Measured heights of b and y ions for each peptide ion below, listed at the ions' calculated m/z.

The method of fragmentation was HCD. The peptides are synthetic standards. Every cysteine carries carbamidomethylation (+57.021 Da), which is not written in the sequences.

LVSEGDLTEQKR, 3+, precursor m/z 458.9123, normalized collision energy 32
175.119  37 = y(1); 213.160  31 = b(2); 280.661  1 = y(4)(2+); 300.192  3 = b(3); 303.214  13 = y(2); 331.185  10 = y(5)(2+); 387.727  24 = y(6)(2+); 431.272  31 = y(3); 445.241  11 = y(7)(2+); 473.751  58 = y(8)(2+);
538.273  23 = y(9)(2+); 560.315  47 = y(4); 581.789  77 = y(10)(2+); 601.283  1 = b(6); 631.323  10 = y(11)(2+); 661.363  100 = y(5); 774.447  51 = y(6); 889.474  17 = y(7); 946.495  81 = y(8); 1075.538  6 = y(9);
1162.570  3 = y(10)

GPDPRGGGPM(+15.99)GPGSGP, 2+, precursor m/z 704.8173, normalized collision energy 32
116.071  58 = y(1); 155.081  25 = b(2); 173.092  88 = y(2); 260.124  26 = y(3); 270.108  41 = b(3); 317.146  7 = y(4); 367.161  8 = b(4); 396.193  23 = b(9)(2+); 414.198  100 = y(5); 469.711  22 = b(10)(2+);
471.220  88 = y(6); 498.222  37 = b(11)(2+); 521.740  2 = y(12)(2+); 523.262  16 = b(5); 546.748  20 = b(12)(2+); 570.267  85 = y(13)(2+); 575.259  45 = b(13)(2+); 580.284  6 = b(6); 618.255  3 = y(7); 618.775  80 = b(14)(2+);
637.305  17 = b(7); 647.286  59 = b(15)(2+); 676.307  4 = y(15)(2+); 694.327  35 = b(8); 715.308  17 = y(8); 772.329  6 = y(9); 791.379  7 = b(9); 886.372  5 = y(11); 938.415  83 = b(10); 995.436  81 = b(11);
1042.474  7 = y(12); 1139.526  22 = y(13); 1149.511  15 = b(13); 1236.543  18 = b(14); 1254.553  4 = y(14); 1293.564  11 = b(15)

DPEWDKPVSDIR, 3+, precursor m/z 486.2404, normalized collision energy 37
175.119  32 = y(1); 213.087  13 = b(2); 288.203  100 = y(2); 342.130  8 = b(3); 343.695  8 = y(6)(2+); 403.230  5 = y(3); 407.743  2 = y(7)(2+); 490.262  28 = y(4); 527.746  2 = b(9)(2+); 528.209  4 = b(4);
589.330  17 = y(5); 686.383  80 = y(6); 814.478  5 = y(7); 929.505  6 = y(8)

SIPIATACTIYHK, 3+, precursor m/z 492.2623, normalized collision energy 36
147.113  77 = y(1); 201.123  42 = b(2); 284.172  97 = y(2); 411.202  17 = y(6)(2+); 446.721  14 = y(7)(2+); 447.235  100 = y(3); 497.245  13 = y(8)(2+); 532.763  12 = y(9)(2+); 560.319  36 = y(4); 661.367  52 = y(5);
821.397  49 = y(6); 892.435  43 = y(7); 993.482  36 = y(8); 1064.519  74 = y(9); 1177.603  16 = y(10)

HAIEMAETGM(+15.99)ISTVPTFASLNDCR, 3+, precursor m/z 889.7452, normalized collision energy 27
175.119  7 = y(1); 335.150  8 = y(2); 451.230  3 = b(4); 470.713  5 = b(9)(2+); 544.231  30 = b(10)(2+); 564.219  4 = y(4); 582.270  6 = b(5); 590.774  22 = y(10)(2+); 600.773  18 = b(11)(2+); 640.309  3 = y(11)(2+);
644.289  4 = b(12)(2+); 653.308  6 = b(6); 677.304  8 = y(5); 764.336  9 = y(6); 782.350  11 = b(7); 835.373  11 = y(7); 843.397  4 = b(16)(2+); 883.398  6 = b(8); 940.419  5 = b(9); 982.441  8 = y(8);
1083.489  7 = y(9); 1087.455  32 = b(10); 1180.542  100 = y(10); 1200.539  8 = b(11); 1279.610  6 = y(11); 1380.658  3 = y(12); 1467.690  3 = y(13); 1487.687  7 = b(14)

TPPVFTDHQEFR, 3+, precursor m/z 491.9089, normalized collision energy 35
175.119  50 = y(1); 199.108  50 = b(2); 226.119  9 = y(3)(2+); 290.148  2 = y(4)(2+); 322.187  48 = y(2); 358.677  25 = y(5)(2+); 395.229  4 = b(4); 416.191  10 = y(6)(2+); 451.230  25 = y(3); 466.715  22 = y(7)(2+);
512.248  4 = b(9)(2+); 540.249  100 = y(8)(2+); 579.289  37 = y(4); 589.783  42 = y(9)(2+); 638.309  93 = y(10)(2+); 686.836  9 = y(11)(2+); 716.347  50 = y(5); 831.374  23 = y(6); 932.422  37 = y(7); 1079.490  61 = y(8);
1178.559  9 = y(9)

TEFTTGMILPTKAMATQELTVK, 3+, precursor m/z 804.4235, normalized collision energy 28
147.113  9 = y(1); 231.098  85 = b(2); 246.181  3 = y(2); 347.229  6 = y(3); 378.166  17 = b(3); 460.313  5 = y(4); 479.214  8 = b(4); 580.261  6 = b(5); 589.356  3 = y(5); 610.339  5 = y(11)(2+);
709.390  37 = y(13)(2+); 765.932  19 = y(14)(2+); 818.462  9 = y(7); 822.474  20 = y(15)(2+); 887.994  10 = y(16)(2+); 889.499  14 = y(8); 916.505  34 = y(17)(2+); 967.029  48 = y(18)(2+); 976.479  4 = b(18)(2+); 994.491  4 = b(9);
1017.552  41 = y(19)(2+); 1020.539  9 = y(9); 1091.087  61 = y(20)(2+); 1091.577  100 = y(10); 1155.608  4 = y(21)(2+); 1417.772  21 = y(13)

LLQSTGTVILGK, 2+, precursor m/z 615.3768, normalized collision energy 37
147.113  46 = y(1); 204.134  100 = y(2); 227.175  55 = b(2); 317.218  99 = y(3); 355.234  10 = b(3); 430.302  68 = y(4); 529.371  27 = y(5); 630.419  14 = y(6); 687.440  37 = y(7); 788.488  31 = y(8);
875.520  62 = y(9); 1003.578  20 = y(10)

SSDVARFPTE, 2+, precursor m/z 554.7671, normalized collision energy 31
148.060  22 = y(1); 175.071  35 = b(2); 249.108  6 = y(2); 290.098  71 = b(3); 308.656  2 = b(6)(2+); 346.161  29 = y(3); 382.190  3 = b(7)(2+); 389.167  9 = b(4); 410.222  2 = y(7)(2+); 430.717  6 = b(8)(2+);
460.204  2 = b(5); 467.735  1 = y(8)(2+); 481.241  3 = b(9)(2+); 493.229  13 = y(4); 511.251  1 = y(9)(2+); 616.305  21 = b(6); 649.330  23 = y(5); 720.367  100 = y(6); 763.373  25 = b(7); 819.436  33 = y(7);
934.463  51 = y(8); 961.474  8 = b(9); 1021.495  3 = y(9)

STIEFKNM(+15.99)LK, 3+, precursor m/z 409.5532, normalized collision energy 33
147.113  70 = y(1); 189.087  55 = b(2); 260.197  28 = y(2); 325.189  17 = y(5)(2+); 398.723  55 = y(6)(2+); 407.232  27 = y(3); 463.244  26 = y(7)(2+); 519.786  32 = y(8)(2+); 521.275  100 = y(4); 570.310  8 = y(9)(2+);
649.370  59 = y(5); 796.439  70 = y(6); 925.481  52 = y(7)

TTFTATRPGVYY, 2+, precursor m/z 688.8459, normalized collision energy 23
182.081  27 = y(1); 203.103  54 = b(2); 345.145  55 = y(2); 350.171  8 = b(3); 451.219  13 = b(4); 516.777  6 = b(10)(2+); 522.256  6 = b(5); 587.798  43 = y(10)(2+); 598.287  91 = y(5); 754.388  26 = y(6);
779.405  85 = b(7); 855.436  78 = y(7); 926.473  75 = y(8); 933.479  6 = b(9); 1027.521  100 = y(9); 1032.547  70 = b(10); 1174.589  92 = y(10)

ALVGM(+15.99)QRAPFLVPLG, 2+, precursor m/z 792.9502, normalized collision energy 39
185.128  19 = b(2); 189.123  21 = y(2); 284.197  3 = b(3); 286.176  100 = y(3); 341.218  2 = b(4); 385.245  4 = y(4); 386.710  3 = b(7)(2+); 422.229  6 = b(8)(2+); 470.755  3 = b(9)(2+); 488.254  1 = b(5);
544.289  3 = b(10)(2+); 600.832  1 = b(11)(2+); 772.413  5 = b(7); 843.451  8 = b(8); 969.588  2 = y(9); 1087.572  12 = b(10); 1097.647  1 = y(10); 1200.656  11 = b(11); 1299.724  8 = b(12)

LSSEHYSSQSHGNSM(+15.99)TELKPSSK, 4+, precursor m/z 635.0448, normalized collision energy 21
147.113  3 = y(1); 201.123  7 = b(2); 330.208  7 = y(6)(2+); 417.198  3 = b(4); 418.230  8 = y(4); 477.901  6 = y(13)(3+); 506.912  4 = y(14)(3+); 549.598  4 = y(15)(3+); 554.257  7 = b(5); 583.909  4 = b(16)(3+);
607.620  7 = y(17)(3+); 619.308  100 = y(11)(2+); 622.271  12 = b(11)(2+); 626.923  3 = b(17)(3+); 647.819  13 = y(12)(2+); 659.409  9 = y(6); 661.974  16 = y(18)(3+); 707.660  15 = y(19)(3+); 707.803  3 = b(13)(2+); 716.348  3 = y(13)(2+);
717.320  5 = b(6); 750.675  5 = y(20)(3+); 759.865  4 = y(14)(2+); 779.685  21 = y(21)(3+); 797.689  5 = b(22)(3+); 804.352  3 = b(7); 808.696  4 = y(22)(3+); 875.360  2 = b(16)(2+); 939.882  4 = b(17)(2+); 996.424  4 = b(18)(2+);
1019.443  5 = b(9)